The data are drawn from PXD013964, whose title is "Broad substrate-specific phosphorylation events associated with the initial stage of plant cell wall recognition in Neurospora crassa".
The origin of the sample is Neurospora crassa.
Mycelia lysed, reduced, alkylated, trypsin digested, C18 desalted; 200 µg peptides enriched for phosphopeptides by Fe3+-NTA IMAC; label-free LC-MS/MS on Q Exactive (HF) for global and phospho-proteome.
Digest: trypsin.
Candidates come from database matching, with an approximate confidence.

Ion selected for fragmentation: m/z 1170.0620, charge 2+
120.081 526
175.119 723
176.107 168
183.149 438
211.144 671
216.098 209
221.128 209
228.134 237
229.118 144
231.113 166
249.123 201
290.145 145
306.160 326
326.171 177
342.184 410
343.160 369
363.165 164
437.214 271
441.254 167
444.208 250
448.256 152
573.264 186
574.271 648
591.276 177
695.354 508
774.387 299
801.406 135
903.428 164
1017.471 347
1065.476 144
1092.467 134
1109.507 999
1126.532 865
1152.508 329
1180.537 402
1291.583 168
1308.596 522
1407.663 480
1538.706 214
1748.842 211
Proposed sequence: FTGGLDPLMVQYNESIHFDR (0.99)
Formula: C105H155N27O32S
Theoretical neutral mass: 2338.1052 Da
Cleavages seen: 14 of 19
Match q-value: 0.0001
From protein: argininosuccinate lyase (arg-10, Q7S4I8)
Location: 17-36
Protein's organism: Neurospora crassa
Precursor neutral mass: 2338.109 Da
Order not fixed by the main ion series: F1-T2, L5-D6, P7-L8, S15-I16
Identified fragments:
mz,ion
175.119,y1
211.144,int(PL)
574.271,y4
120.081,imm. F
1308.596,y10
1407.663,y11
183.149,int(PL-CO)
342.184,int(PLM)
1180.537,y9
343.160,int(GGLD)
1017.471,y8
774.387,y6
437.214,y3
444.208,int(NESI)
228.134,int(VQ)
1538.706,y12
1748.842,y14
221.128,a2
216.098,int(TGG)
249.123,b2
573.264,b6-H2O
326.171,int(LDP)
591.276,b6
441.254,int(PLMV)
231.113,b2-H2O
903.428,y7
363.165,b4
290.145,y2
229.118,int(LD)
801.406,b8